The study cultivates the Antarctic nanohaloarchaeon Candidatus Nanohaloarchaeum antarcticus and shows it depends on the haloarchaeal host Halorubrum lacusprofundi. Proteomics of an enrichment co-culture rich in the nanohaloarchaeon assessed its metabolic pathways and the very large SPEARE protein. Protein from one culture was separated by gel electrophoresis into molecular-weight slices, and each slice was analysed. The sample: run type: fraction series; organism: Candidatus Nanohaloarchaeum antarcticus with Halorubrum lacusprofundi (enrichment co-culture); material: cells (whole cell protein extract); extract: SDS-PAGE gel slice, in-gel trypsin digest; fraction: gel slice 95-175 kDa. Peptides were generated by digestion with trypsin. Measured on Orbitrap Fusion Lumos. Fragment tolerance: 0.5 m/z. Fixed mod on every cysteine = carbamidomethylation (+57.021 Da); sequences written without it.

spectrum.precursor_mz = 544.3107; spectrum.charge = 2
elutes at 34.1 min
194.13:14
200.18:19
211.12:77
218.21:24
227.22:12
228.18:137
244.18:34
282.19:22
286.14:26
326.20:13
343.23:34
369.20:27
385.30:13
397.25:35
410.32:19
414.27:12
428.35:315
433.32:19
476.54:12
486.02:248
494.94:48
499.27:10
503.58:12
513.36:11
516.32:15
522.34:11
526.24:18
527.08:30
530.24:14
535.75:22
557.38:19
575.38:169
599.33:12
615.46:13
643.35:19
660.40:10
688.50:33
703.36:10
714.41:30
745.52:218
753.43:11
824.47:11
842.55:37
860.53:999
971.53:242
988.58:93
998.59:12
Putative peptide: VQDGLFPLAK, probability 99%
PTMs: none
Chemical formula: C51H82N12O14
Precursor error: -0.5 ppm
Cleavages seen: 7 of 9
Order taken from the database: P7-L8, A9-K10
Labelled peaks:
194.13:14 (unknown)
200.18:19 (unknown)
211.12:77 (b2-NH3)
218.21:24 (y2)
227.22:12 (unknown)
228.18:137 (b2)
244.18:34 (unknown)
282.19:22 (unknown)
286.14:26 (unknown)
326.20:13 (unknown)
343.23:34 (b3)
369.20:27 (unknown)
385.30:13 (unknown)
397.25:35 (unknown)
410.32:19 (unknown)
414.27:12 (unknown)
428.35:315 (y4)
433.32:19 (unknown)
476.54:12 (unknown)
486.02:248 (y9-H2O^2)
494.94:48 (y9^2)
499.27:10 (unknown)
503.58:12 (unknown)
513.36:11 (b5)
516.32:15 (unknown)
522.34:11 (unknown)
526.24:18 (unknown)
527.08:30 (unknown)
530.24:14 (unknown)
535.75:22 (unknown)
557.38:19 (unknown)
575.38:169 (y5)
599.33:12 (unknown)
615.46:13 (unknown)
643.35:19 (unknown)
660.40:10 (b6)
688.50:33 (y6)
703.36:10 (unknown)
714.41:30 (unknown)
745.52:218 (y7)
753.43:11 (unknown)
824.47:11 (unknown)
842.55:37 (unknown)
860.53:999 (y8)
971.53:242 (y9-NH3)
988.58:93 (y9)
998.59:12 (unknown)